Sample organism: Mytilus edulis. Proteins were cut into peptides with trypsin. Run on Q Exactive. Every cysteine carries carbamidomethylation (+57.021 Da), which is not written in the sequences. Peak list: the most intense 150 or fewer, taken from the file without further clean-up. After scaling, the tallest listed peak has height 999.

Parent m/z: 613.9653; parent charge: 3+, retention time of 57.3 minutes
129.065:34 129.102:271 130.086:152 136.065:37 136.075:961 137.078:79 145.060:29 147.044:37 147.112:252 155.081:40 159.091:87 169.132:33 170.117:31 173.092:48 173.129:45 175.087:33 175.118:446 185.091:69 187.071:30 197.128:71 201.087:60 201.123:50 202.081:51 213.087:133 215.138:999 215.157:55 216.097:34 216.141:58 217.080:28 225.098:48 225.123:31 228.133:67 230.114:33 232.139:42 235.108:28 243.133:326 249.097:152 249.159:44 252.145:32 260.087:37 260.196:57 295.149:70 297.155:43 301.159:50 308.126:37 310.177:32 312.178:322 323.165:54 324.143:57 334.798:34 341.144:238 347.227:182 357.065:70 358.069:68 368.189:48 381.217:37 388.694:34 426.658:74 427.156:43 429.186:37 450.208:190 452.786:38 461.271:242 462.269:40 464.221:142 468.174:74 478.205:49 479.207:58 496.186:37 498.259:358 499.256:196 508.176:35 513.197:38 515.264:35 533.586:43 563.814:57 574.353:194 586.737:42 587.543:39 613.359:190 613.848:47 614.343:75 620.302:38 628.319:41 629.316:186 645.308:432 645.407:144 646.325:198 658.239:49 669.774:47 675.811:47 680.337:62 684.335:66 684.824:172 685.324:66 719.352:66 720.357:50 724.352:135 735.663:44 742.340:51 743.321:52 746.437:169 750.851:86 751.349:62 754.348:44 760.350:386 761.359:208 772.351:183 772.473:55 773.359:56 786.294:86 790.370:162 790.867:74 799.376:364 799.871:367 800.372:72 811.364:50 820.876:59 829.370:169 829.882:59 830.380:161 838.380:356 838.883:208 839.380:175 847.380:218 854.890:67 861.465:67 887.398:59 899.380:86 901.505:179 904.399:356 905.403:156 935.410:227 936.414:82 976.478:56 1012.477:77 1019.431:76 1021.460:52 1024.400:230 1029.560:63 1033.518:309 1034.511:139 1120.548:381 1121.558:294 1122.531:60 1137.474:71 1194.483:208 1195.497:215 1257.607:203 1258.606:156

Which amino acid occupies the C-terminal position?
Lysine, written K.

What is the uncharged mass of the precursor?
1838.874 Da, from (m/z − 1.00728) × 3.

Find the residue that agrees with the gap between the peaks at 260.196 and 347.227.
gap=87.031; residue=serine (S); residue mass=87.032

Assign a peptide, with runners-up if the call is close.
IEPDQHSGDDTALNSIK
Confidence: 90%

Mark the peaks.
* 129.102 = y1-H2O
* 130.086 = y1-NH3
* 147.112 = y1
* 215.138 = a2
* 216.141 = a2 iso1
* 225.123 = b2-H2O
* 243.133 = b2
* 260.087 = internal-SGD
* 260.196 = y2
* 341.144 = internal-PDQ
* 347.227 = y3
* 461.271 = y4
* 478.205 = internal-PDQH
* 574.353 = y5
* 620.302 = y12-H2O++
* 629.316 = y12++
* 684.335 = y13-H2O++
* 684.824 = y13-NH3++
* 685.324 = y13-NH3++ iso1
* 742.340 = y14-NH3++
* 746.437 = y7
* 750.851 = y14++
* 751.349 = y14++ iso1
* 790.370 = y15-H2O++
* 790.867 = y15-H2O++ iso1
* 799.376 = y15++
* 799.871 = y15++ iso1
* 800.372 = y15++ iso2
* 838.380 = b16-H2O++
* 838.883 = b16-H2O++ iso1
* 839.380 = b16-H2O++ iso2
* 847.380 = b16++
* 854.890 = y16-H2O++
* 861.465 = y8
* 976.478 = y9
* 1033.518 = y10
* 1120.548 = y11
* 1121.558 = y11 iso1
* 1195.497 = b11
* 1257.607 = y12
* 1258.606 = y12 iso1
Likely interfering peptide: YGSRPTGTDGSDFWHR, charge 3, m/z 613.61; its peaks: y1 175.118, b3 308.126, y2 312.178, b4 464.221, y3 498.259, y5 760.350, y7 904.399, y8 1019.431